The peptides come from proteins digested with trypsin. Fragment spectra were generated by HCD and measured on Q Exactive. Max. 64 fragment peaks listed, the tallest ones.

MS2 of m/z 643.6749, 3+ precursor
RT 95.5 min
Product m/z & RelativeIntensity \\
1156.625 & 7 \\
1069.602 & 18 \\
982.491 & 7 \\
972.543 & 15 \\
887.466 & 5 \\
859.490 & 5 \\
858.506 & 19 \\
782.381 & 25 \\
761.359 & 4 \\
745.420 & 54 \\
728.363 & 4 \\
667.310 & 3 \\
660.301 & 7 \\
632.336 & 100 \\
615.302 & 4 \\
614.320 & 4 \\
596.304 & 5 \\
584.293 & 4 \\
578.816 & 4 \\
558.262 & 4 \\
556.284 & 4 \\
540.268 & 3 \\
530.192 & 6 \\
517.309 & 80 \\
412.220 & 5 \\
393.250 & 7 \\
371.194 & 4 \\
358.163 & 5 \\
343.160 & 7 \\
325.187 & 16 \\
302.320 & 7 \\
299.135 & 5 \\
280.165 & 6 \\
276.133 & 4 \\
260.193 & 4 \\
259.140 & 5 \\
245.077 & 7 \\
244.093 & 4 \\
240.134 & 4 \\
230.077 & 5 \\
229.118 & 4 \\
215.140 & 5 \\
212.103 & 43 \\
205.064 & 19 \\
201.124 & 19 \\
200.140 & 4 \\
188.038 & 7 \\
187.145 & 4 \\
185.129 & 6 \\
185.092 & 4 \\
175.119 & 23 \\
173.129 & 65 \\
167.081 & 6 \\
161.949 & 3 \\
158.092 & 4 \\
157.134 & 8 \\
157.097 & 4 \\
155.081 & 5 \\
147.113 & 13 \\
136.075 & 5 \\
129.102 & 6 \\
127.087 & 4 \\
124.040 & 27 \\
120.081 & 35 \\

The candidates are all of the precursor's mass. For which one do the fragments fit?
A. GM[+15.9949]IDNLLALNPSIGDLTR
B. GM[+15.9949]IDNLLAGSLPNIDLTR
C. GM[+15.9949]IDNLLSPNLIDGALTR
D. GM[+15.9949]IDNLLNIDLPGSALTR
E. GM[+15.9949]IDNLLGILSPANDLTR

Choice C, GM[+15.9949]IDNLLSPNLIDGALTR. Matched ions (b and y): 5 for A, 5 for B, 11 for C, 5 for D and 5 for E.

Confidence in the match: near certain
Ions assigned:
- y1, 175.119
- y5, 517.309
- y6, 632.336
- y7, 745.420
- y8, 858.506
- y9, 972.543
- y10, 1069.602
- y11, 1156.625
- y11++, 578.816
- b2, 205.064
- b6, 660.301
- y1-NH3, 158.092
- y2-NH3, 259.140
- y6-H2O, 614.320
- y6-NH3, 615.302
- b5-NH3, 530.192
- b6-CH4SO, 596.304
- int. SP-CO, 157.097
- int. AL-CO, 157.134
- int. SP-H2O, 167.081
- int. LS-CO, 173.129
- int. SP, 185.092
- int. AL, 185.129
- int. LT-CO, 187.145
- int. LS, 201.124
- int. PN, 212.103
- int. LT, 215.140
- int. ID, 229.118
- int. DN, 230.077
- int. DGA, 244.093
- int. SPN, 299.135
- int. PNL, 325.187
- int. IDN, 343.160
- int. LSPN, 412.220